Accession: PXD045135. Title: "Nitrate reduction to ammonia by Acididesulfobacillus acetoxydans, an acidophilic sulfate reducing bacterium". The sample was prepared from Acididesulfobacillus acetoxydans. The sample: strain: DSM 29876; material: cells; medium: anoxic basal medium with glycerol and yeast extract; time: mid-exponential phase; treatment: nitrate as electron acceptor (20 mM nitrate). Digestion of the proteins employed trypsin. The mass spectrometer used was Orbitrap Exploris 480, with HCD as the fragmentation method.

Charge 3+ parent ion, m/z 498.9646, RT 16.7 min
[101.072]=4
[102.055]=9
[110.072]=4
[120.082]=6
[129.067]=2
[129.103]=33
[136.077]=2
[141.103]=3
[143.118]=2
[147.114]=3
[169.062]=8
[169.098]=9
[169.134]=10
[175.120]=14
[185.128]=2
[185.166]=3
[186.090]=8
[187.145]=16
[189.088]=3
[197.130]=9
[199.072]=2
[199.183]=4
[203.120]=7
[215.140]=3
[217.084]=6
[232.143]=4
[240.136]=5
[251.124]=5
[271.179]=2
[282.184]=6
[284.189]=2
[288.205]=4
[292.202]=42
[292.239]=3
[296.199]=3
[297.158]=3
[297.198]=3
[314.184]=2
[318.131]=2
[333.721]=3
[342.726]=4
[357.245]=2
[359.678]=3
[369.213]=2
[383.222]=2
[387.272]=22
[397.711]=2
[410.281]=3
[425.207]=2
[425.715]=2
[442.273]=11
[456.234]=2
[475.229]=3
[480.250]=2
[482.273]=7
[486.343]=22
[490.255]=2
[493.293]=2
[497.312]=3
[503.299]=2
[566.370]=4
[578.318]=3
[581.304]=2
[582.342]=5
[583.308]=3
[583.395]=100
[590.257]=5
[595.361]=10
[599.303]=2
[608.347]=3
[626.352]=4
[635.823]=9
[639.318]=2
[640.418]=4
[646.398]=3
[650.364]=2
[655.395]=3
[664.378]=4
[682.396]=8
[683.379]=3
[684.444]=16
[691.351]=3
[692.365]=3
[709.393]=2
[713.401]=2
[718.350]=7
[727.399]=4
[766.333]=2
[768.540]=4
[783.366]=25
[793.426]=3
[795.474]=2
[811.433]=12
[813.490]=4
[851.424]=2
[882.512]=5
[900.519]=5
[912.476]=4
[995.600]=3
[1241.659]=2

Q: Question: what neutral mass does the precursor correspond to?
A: 1493.872 Da, calculated as (m/z − 1.00728) × 3.

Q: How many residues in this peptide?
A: The peptide has 14 residues.

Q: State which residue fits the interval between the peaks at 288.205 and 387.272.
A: The gap comes to 99.067. The residue that fits is valine (V), residue mass 99.068.

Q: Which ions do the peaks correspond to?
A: y(1) +R (175.120); y(2) +I (288.205); y(3) +V (387.272); y(4) +V (486.343); y(5) +P (583.395); y(5)^2 (292.202); y(6) +T (684.444); y(6)^2 (342.726); y(7) +E (813.490); y(8) +S (900.519); y(12)^2 (655.395); b(2) +GQ (186.090); b(3) +K (314.184); b(5) +PA (482.273); b(6) +L (595.361); b(7) +S (682.396); b(8) +E (811.433); b(9) +T (912.476); y(2)-NH3 (271.179); y(5)-NH3 (566.370); y(6)-H2O^2 (333.721); y(7)-H2O (795.474); y(8)-H2O (882.512); y(9)-H2O (995.600); y(11)-H2O^2 (582.342); y(12)-H2O^2 (646.398); b(2)-NH3 (169.062); b(3)-NH3 (297.158); b(7)-H2O (664.378); b(8)-H2O (793.426); b(8)-NH3^2 (397.711); precursor-NH3^3 (493.293); int(PA-CO) (141.103); int(PA) (169.098); int(PV-CO) (169.134); int(AL) (185.128); int(SE-CO) (189.088); int(PV) (197.130); int(SE-H2O) (199.072); int(SE) (217.084); int(PAL) (282.184); int(PVV) (296.199); int(SET) (318.131); int(PALS) (369.213); int(KPAL) (410.281); int(PALSET) (599.303); Q immonium (101.072); E immonium (102.055)

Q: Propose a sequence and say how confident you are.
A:
1. GQKPALSETPVVIR	confident

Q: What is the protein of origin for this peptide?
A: 4TM region of DNA translocase FtsK/SpoIIIE (DEACI_0382, A0A8S0XZI9), residues 234 to 247.

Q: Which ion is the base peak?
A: The peak at m/z 583.395 comes from y(5), that is, the last 5 residues (PVVIR), charge 1+.

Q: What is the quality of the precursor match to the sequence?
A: The error is +10.3 ppm relative to the theoretical m/z of 498.9595.

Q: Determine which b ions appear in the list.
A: b2, b3, b5, b6, b7, b8 and b9.